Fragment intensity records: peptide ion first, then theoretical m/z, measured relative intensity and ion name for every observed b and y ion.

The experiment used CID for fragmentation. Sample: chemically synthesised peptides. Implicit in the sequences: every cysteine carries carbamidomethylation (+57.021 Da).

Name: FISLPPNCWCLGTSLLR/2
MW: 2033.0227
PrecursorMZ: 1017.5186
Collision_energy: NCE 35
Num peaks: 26
348.192 3 b3
461.276 3 b4
488.319 3 y4
553.295 1 y9(2+)
558.329 3 b5
589.367 3 y5
646.388 7 y6
655.381 1 b6
690.332 1 y11(2+)
759.472 4 y7
769.424 2 b7
887.442 19 y15(2+)
919.503 8 y8
929.455 5 b8
1105.582 10 y9
1115.534 4 b9
1265.613 6 y10
1388.649 3 b11
1445.670 4 b12
1476.709 7 y12
1546.718 2 b13
1573.761 100 y13
1633.750 1 b14
1746.834 1 b15
1773.877 2 y15
1859.918 2 b16

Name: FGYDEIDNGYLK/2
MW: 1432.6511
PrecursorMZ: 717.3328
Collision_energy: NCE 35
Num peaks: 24
205.097 3 b2
260.197 7 y2
355.179 1 y6(2+)
368.160 12 b3
423.260 8 y3
476.243 4 y8(2+)
480.282 21 y4
483.187 42 b4
594.325 42 y5
612.230 24 b5
615.288 30 y10(2+)
643.799 4 y11(2+)
709.352 100 y6
725.314 5 b6
822.436 50 y7
840.341 27 b7
951.478 29 y8
954.384 4 b8
1011.405 2 b9
1066.505 40 y9
1174.469 6 b10
1229.568 6 y10
1286.590 5 y11
1287.553 15 b11

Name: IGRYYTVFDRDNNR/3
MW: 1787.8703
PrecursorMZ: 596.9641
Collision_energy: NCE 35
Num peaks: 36
171.113 1 b2
175.119 4 y1
202.106 1 y3(2+)
289.162 3 y2
327.174 6 b5(2+)
327.214 6 b3
337.670 46 y5(2+)
377.698 2 b6(2+)
395.184 8 y6(2+)
403.205 42 y3
427.232 2 b7(2+)
468.718 5 y7(2+)
490.277 2 b4
518.232 17 y4
518.252 17 y8(2+)
558.280 1 b9(2+)
568.776 5 y9(2+)
636.330 12 b10(2+)
650.307 8 y10(2+)
653.341 5 b5
674.333 3 y5
693.844 100 b11(2+)
731.839 45 y11(2+)
750.865 7 b12(2+)
754.388 12 b6
789.360 2 y6
807.887 40 b13(2+)
838.400 1 y13(2+)
853.457 15 b7
936.428 1 y7
1000.525 4 b8
1035.497 1 y8
1115.552 25 b9
1136.544 1 y9
1299.608 1 y10
1386.680 1 b11

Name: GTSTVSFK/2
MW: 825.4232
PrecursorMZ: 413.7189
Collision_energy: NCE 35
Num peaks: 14
147.113 5 y1
159.076 21 b2
246.108 5 b3
294.181 5 y2
334.684 8 y6(2+)
347.156 3 b4
381.213 22 y3
385.208 16 y7(2+)
446.225 7 b5
480.282 13 y4
533.257 4 b6
581.329 14 y5
668.361 100 y6
680.325 4 b7

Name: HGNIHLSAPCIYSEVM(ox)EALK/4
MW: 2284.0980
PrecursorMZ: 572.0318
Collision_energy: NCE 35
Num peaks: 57
166.121 1 y3(2+)
187.096 1 b5(3+)
195.088 1 b2
224.791 1 b6(3+)
260.197 6 y2
280.140 2 b5(2+)
304.160 1 y5(2+)
309.131 1 b3
331.234 2 y3
336.682 2 b6(2+)
363.175 4 b10(3+)
380.198 6 b7(2+)
400.870 14 b11(3+)
415.717 4 b8(2+)
418.215 3 y7(2+)
422.215 1 b4
455.224 27 b12(3+)
460.277 5 y4
461.731 13 y8(2+)
464.243 2 b9(2+)
484.235 13 b13(3+)
527.249 8 b14(3+)
543.263 21 y9(2+)
544.259 40 b10(2+)
559.274 5 b5
560.272 15 b15(3+)
599.805 2 y10(2+)
600.801 100 b11(2+)
607.312 12 y5
609.284 7 b16(3+)
652.298 10 b17(3+)
659.666 1 y17(3+)
672.358 2 b6
675.977 33 b18(3+)
679.820 6 y11(2+)
682.332 26 b12(2+)
706.380 20 y6
716.687 3 y19(3+)
725.848 3 b13(2+)
728.347 5 y12(2+)
759.390 3 b7
763.865 1 y13(2+)
790.370 16 b14(2+)
807.381 3 y14(2+)
830.427 3 b8
835.423 9 y7
839.904 4 b15(2+)
863.923 1 y15(2+)
913.422 1 b16(2+)
922.455 25 y8
927.480 1 b9
932.453 1 y16(2+)
977.943 2 b17(2+)
1046.016 1 y18(2+)
1085.518 6 y9
1087.510 1 b10
1198.602 1 y10

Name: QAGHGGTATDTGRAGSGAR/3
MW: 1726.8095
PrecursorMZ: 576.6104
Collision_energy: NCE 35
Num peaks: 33
175.119 1 y1
200.103 1 b2
246.156 1 y2
257.124 1 b3
303.178 1 y3
305.141 1 b7(2+)
366.199 1 y8(2+)
390.210 1 y4
394.183 2 b4
416.723 100 y9(2+)
447.231 1 y5
451.205 1 b5
474.236 2 y10(2+)
499.220 7 b11(2+)
518.268 1 y6
524.760 3 y11(2+)
527.731 3 b12(2+)
560.279 13 y12(2+)
609.274 1 b7
610.803 2 y13(2+)
639.313 19 y14(2+)
667.824 40 y15(2+)
674.369 1 y7
680.311 2 b8
731.391 1 y8
736.353 12 y16(2+)
741.838 1 b17(2+)
764.864 17 y17(2+)
777.356 2 b18(2+)
781.359 1 b9
832.438 1 y9
896.386 3 b10
997.433 1 b11

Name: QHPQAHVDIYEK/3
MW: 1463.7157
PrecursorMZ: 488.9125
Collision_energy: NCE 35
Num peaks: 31
147.113 2 y1
182.092 1 b3(2+)
220.113 4 y3(2+)
246.122 1 b4(2+)
266.125 2 b2
276.155 1 y2
334.169 1 y5(2+)
350.170 1 b6(2+)
363.178 1 b3
383.703 2 y6(2+)
399.704 1 b7(2+)
439.219 2 y3
452.232 5 y7(2+)
457.217 2 b8(2+)
487.751 1 y8(2+)
491.236 1 b4
513.759 1 b9(2+)
551.780 1 y9(2+)
552.303 7 y4
562.273 1 b5
595.291 1 b10(2+)
600.306 100 y10(2+)
659.812 5 b11(2+)
667.330 8 y5
699.332 1 b6
766.398 9 y6
798.401 1 b7
903.457 1 y7
974.494 1 y8
1026.512 1 b9
1102.553 1 y9

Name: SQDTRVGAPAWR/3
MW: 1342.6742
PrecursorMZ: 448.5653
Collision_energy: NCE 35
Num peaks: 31
175.119 1 y1
181.103 5 y2(2+)
216.098 18 b2
265.148 30 y4(2+)
294.640 2 b5(2+)
300.666 2 y5(2+)
329.177 1 y6(2+)
331.125 5 b3
344.175 3 b6(2+)
361.198 2 y2
372.685 3 b7(2+)
378.711 1 y7(2+)
408.204 15 b8(2+)
432.173 5 b4
432.235 5 y3
456.730 2 b9(2+)
456.762 2 y8(2+)
492.249 1 b10(2+)
507.286 26 y9(2+)
529.288 30 y4
564.799 100 y10(2+)
585.289 1 b11(2+)
588.274 2 b5
600.325 4 y5
628.828 3 y11(2+)
657.347 5 y6
687.342 1 b6
744.363 1 b7
756.415 1 y7
815.401 10 b8
1013.564 1 y9

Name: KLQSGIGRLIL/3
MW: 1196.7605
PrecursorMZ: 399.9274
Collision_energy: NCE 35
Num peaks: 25
132.102 5 y1
229.142 2 b4(2+)
242.186 4 b2
245.186 1 y2
286.200 2 y5(2+)
314.195 1 b6(2+)
342.706 4 b7(2+)
342.742 4 y6(2+)
370.245 3 b3
371.253 4 y7(2+)
414.769 1 y8(2+)
457.277 1 b4
477.298 3 b9(2+)
478.798 75 y9(2+)
514.298 5 b5
514.371 5 y4
533.840 49 b10(2+)
535.340 100 y10(2+)
571.393 1 y5
627.382 1 b6
684.404 1 b7
684.477 1 y6
828.530 1 y8
840.505 1 b8
956.589 1 y9

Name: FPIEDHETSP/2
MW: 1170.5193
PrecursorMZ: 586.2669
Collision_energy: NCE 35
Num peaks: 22
203.103 7 y2
245.128 6 b2
304.150 3 y3
343.143 5 y6(2+)
358.213 9 b3
370.174 4 b6(2+)
407.664 15 y7(2+)
433.193 3 y4
485.219 14 b8(2+)
487.255 2 b4
512.733 13 y9(2+)
528.735 100 b9(2+)
570.252 25 y5
602.282 4 b5
685.279 3 y6
739.341 2 b6
814.321 5 y7
868.384 7 b7
927.405 6 y8
969.431 22 b8
1024.458 7 y9
1056.463 21 b9